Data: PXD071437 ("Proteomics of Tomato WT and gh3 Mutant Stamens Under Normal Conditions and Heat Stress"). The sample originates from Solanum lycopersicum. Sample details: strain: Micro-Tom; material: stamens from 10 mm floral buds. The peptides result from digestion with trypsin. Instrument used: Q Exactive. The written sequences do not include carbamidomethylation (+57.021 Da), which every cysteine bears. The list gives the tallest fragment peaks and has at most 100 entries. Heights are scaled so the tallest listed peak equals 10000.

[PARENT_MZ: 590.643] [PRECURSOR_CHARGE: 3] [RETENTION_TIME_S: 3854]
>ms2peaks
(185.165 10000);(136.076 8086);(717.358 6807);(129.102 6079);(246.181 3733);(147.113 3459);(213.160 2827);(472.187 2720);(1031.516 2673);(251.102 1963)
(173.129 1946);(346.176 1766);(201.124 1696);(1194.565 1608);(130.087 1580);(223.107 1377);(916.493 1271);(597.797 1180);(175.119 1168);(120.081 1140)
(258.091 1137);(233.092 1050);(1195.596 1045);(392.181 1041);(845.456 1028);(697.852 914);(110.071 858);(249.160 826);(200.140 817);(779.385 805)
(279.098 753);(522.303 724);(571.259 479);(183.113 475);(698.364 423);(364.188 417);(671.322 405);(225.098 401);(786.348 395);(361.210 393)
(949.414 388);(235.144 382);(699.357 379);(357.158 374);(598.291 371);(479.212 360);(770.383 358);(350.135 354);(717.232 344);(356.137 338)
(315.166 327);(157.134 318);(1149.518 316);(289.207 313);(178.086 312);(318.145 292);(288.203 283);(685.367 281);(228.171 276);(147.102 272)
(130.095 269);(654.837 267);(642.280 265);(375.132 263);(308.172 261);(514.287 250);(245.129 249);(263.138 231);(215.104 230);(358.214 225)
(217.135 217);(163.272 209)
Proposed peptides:
1. LVYSLYDAKPCVDVK | confident, 99%
Mods: only the fixed ones | Matched intensity: 83% | Cleavages seen: 10 of 14 | Protein's organism: Solanum lycopersicum | Stretches of unproven order: L1-V2, S4-L5, P10-V12
Explained peaks:
a2 185.165
imm(Y) 136.076
y6 717.358
y1-H2O 129.102
y2 246.181
y1 147.113
b2 213.160
int PCVD 472.187
y9 1031.516
int YS 251.102
int SL-CO 173.129
int YSL-H2O 346.176
int SL 201.124
y1-NH3 130.087
int YS-CO 223.107
y8 916.493
y10++ 597.797
int PC 258.091
int YS-H2O 233.092
int LYD 392.181
y7 845.456
y12++ 697.852
int AK 200.140
y13++ 779.385
int YD 279.098
int PCVDV 571.259
int SL-H2O 183.113
int YSL 364.188
y3 361.210
int VY-CO 235.144
int PCV 357.158
int SLYD 479.212
y13-H2O++ 770.383
int YDA 350.135
int DAK 315.166
y2-H2O 228.171
int CVD 375.132
int VY 263.138
int VD 215.104
b3-H2O 358.214